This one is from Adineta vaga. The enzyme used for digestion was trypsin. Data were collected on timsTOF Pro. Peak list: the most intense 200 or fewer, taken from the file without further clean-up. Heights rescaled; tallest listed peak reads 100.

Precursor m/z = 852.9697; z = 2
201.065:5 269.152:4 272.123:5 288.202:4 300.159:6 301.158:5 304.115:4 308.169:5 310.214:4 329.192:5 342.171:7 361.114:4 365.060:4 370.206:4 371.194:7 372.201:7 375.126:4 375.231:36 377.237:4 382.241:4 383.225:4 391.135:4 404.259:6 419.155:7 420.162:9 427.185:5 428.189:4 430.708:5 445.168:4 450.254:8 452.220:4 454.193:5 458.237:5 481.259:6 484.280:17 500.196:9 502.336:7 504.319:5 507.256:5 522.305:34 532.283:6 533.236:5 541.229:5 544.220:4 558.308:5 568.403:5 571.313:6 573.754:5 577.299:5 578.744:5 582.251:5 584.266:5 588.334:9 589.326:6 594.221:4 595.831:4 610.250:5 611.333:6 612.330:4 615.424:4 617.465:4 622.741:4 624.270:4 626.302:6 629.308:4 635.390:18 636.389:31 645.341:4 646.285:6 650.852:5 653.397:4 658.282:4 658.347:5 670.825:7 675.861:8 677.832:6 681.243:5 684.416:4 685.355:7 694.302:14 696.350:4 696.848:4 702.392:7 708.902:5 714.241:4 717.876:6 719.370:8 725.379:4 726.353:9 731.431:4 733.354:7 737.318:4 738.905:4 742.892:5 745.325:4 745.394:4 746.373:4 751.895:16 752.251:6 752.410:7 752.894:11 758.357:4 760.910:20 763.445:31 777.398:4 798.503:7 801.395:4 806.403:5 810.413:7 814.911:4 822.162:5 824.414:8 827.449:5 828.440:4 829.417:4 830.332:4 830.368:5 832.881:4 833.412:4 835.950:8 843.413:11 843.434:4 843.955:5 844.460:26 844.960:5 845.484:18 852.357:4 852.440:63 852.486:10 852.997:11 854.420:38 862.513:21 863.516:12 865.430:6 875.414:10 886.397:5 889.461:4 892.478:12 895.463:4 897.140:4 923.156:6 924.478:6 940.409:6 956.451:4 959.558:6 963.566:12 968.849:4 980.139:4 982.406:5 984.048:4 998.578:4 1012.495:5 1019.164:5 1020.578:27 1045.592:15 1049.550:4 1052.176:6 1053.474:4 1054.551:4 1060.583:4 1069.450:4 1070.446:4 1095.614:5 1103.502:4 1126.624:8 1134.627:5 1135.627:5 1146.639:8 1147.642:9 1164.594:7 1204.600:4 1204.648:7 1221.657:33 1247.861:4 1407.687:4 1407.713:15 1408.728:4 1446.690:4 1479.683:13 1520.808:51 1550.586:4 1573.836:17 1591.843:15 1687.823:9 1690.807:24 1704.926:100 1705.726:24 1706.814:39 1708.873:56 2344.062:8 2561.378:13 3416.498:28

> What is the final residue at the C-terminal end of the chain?
Arginine [R].

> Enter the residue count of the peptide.
A total of 16 residues.

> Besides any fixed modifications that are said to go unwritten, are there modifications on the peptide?
No.

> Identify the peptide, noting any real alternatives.
IAIGESNGTVQLFTVR
How sure: 99%

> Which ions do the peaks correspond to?
375.231 [y3], 522.305 [y4], 635.390 [y5], 763.445 [y6], 862.513 [y7], 963.566 [y8], 1020.578 [y9], 1134.627 [y10], 1221.657 [y11], 611.333 [y11++], 675.861 [y12++], 1407.713 [y13], 1520.808 [y14], 760.910 [y14++], 1591.843 [y15], 484.280 [b5], 571.313 [b6], 685.355 [b7], 843.413 [b9], 845.484 [y7-NH3], 1204.648 [y11-NH3], 751.895 [y14-H2O++], 1573.836 [y15-H2O], 924.478 [b10-H2O], 843.955 [precursor-H2O++], 844.460 [precursor-NH3++], 1704.926 [precursor], 371.194 [AIGE internal], 844.960 [precursor-NH3++ iso1], 863.516 [y7 iso1], 1135.627 [y10 iso1], 1408.728 [y13 iso1]

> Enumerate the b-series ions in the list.
b5, b6, b7 and b9.

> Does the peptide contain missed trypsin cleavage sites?
No missed sites.

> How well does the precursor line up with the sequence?
+2.5 ppm, based on a calculated m/z of 852.9676.

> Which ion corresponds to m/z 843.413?
You are looking at b9 at m/z 843.413, which corresponds to the first 9 residues (IAIGESNGT), charge 1+.